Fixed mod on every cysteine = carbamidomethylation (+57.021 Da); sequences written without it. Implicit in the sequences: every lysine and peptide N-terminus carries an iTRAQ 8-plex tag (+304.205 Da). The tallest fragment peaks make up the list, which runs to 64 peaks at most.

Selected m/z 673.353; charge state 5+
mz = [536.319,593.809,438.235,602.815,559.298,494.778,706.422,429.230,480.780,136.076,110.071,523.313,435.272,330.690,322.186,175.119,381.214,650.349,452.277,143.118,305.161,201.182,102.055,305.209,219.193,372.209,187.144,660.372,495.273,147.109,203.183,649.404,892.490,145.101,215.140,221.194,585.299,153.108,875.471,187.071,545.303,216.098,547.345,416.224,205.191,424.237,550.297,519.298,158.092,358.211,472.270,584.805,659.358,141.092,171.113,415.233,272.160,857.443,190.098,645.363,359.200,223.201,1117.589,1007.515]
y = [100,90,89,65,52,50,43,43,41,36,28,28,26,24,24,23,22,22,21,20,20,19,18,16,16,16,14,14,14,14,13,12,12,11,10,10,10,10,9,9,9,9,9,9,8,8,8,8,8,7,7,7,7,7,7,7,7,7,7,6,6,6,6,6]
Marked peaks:
* 102.055 = imm. E
* 110.071 = imm. H
* 136.076 = imm. Y
* 143.118 = internal GI-CO
* 158.092 = y1-NH3+
* 171.113 = internal GI
* 175.119 = y1+
* 187.071 = internal GE
* 187.144 = internal IT-CO
* 215.140 = internal IT
* 216.098 = internal TN
* 272.160 = internal GIT
* 305.161 = y2-NH3+
* 305.209 = intact tag
* 322.186 = y2+
* 330.690 = b3++
* 372.209 = b4-H2O++
* 381.214 = b4++
* 429.230 = b5-H2O++
* 435.272 = y3+
* 438.235 = b5++
* 452.277 = b1+
* 494.778 = b6++
* 519.298 = y4-NH3+
* 523.313 = b2+
* 536.319 = y4+
* 547.345 = internal NK
* 550.297 = b7-H2O++
* 559.298 = b7++
* 593.809 = b8-H2O++
* 602.815 = b8++
* 649.404 = y5+
* 650.349 = b9-H2O++
* 659.358 = b9++
* 660.372 = b3+
* 706.422 = y6+
* 857.443 = b5-H2O+
* 875.471 = b5+
* 892.490 = y8+
* 1007.515 = y9+
* 1117.589 = b7+
Match: FAHTNIESLVNKYDDDGEGITLFR
Assignment confidence: secure
Elemental formula: C136[13C]14H232N38[15N]2O47 | Matched intensity: 80% | Backbone bonds with an ion: 17 of 23 | Observed mass: 3361.729 Da | Stretches of unproven order: V10-D15, G17-E18

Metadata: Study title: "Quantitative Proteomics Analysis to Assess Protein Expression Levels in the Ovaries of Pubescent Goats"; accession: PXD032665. The analysed material came from Capra hircus. Recorded for this sample: strain: Anhui white goat; material: ovary; itraq mix: prepubertal and pubertal ovaries. Protein digestion was performed with trypsin. Mass spectrometer used: Q Exactive HF.